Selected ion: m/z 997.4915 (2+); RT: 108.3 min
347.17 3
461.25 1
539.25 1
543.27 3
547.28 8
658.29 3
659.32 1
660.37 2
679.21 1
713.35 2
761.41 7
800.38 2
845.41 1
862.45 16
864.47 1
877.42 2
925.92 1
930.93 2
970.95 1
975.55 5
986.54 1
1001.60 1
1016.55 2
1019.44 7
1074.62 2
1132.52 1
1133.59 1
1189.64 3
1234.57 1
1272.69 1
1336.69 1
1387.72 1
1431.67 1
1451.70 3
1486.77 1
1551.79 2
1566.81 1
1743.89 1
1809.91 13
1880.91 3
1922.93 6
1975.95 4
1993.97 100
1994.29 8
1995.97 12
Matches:
1) ALGSDVDM[+15.9949]DVLTTLSLGDR | high, 99%
Modifications: oxidation on M8 | Molecular formula: C82H140N22O33S | Monoisotopic mass: 1992.9674 Da | Matched intensity: 70% | Bonds covered: 11 of 18 | Organism: Homo sapiens | Cleavage: one end was not made by the enzyme | Residues the ladder does not order: L2-V6, S15-L16, G17-R19
Interpreted peaks: y3 347.17; b6 543.27; y5 547.28; y6 660.37; y7 761.41; y8 862.45; y9 975.55; b10 1019.44; y10 1074.62; b11 1132.52; y11 1189.64; y12-CH4SO 1272.69; y12 1336.69; y13 1451.70; y14-CH4SO 1486.77; y18 1922.93; prec 1993.97

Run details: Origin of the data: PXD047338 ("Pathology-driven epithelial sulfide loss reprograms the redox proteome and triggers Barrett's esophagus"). Species sampled: Homo sapiens. The sample: material: esophageal biopsy. Proteolysis: trypsin. MS used: timsTOF Pro 2.